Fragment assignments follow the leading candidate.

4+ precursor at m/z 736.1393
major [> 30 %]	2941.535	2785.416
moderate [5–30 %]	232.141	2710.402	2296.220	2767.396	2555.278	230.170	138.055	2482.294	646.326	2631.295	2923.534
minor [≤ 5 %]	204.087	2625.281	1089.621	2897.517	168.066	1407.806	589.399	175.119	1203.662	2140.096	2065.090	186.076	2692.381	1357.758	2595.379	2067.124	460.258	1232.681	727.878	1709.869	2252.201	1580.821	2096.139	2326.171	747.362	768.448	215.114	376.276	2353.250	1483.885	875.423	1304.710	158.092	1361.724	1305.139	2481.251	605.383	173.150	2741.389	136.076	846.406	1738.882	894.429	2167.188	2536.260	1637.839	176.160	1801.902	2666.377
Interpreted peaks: 175.119 -> y1, 232.141 -> y2, 747.362 -> y7, 875.423 -> y8, 1232.681 -> y9, 1361.724 -> y10, 1637.839 -> y12, 1738.882 -> y13, 2096.139 -> y14, 2296.220 -> y16, 460.258 -> b2, 646.326 -> b4, 846.406 -> b6, 1203.662 -> b7, 1304.710 -> b8, 1580.821 -> b10, 1709.869 -> b11, 2067.124 -> b12, 2252.201 -> b14, 2353.250 -> b15, 2482.294 -> b16, 2595.379 -> b17, 2710.402 -> b18, 158.092 -> y1-NH3, 215.114 -> y2-NH3, 2692.381 -> b18-H2O, 2941.535 -> precursor, 230.170 -> tag ion
Call: (+229.16)-TEADAEK(+229.16)TFEEK(+229.16)QGTEIDGR (99%)
Modifications: a TMT 6/10/11-plex tag on the N-terminus, a TMT 6/10/11-plex tag on K7 and a TMT 6/10/11-plex tag on K12 | Calculated mass: 2940.5285 Da | Error: -0.1 ppm | Share of listed intensity explained: 63% | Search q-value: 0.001 | Source protein: Nucleolin (NCL, P19338) | Location: 438-457 | Order not shown by the fragments: T1-E2, A3-D4, A5-E6, F9-E10

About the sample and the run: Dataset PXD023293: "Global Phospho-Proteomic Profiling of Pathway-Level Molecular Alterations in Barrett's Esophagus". Source organism: Homo sapiens. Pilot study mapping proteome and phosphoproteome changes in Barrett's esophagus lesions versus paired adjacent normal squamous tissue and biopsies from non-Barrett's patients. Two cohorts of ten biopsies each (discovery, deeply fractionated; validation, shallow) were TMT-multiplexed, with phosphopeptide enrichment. Experimental condition: material: esophageal biopsy; multiplexed: Barrett's esophagus, paired adjacent normal and non-Barrett's control biopsies. Protease used: trypsin. Which instrument? Q Exactive HF-X. Note that fragments of known charge are reported as if singly charged.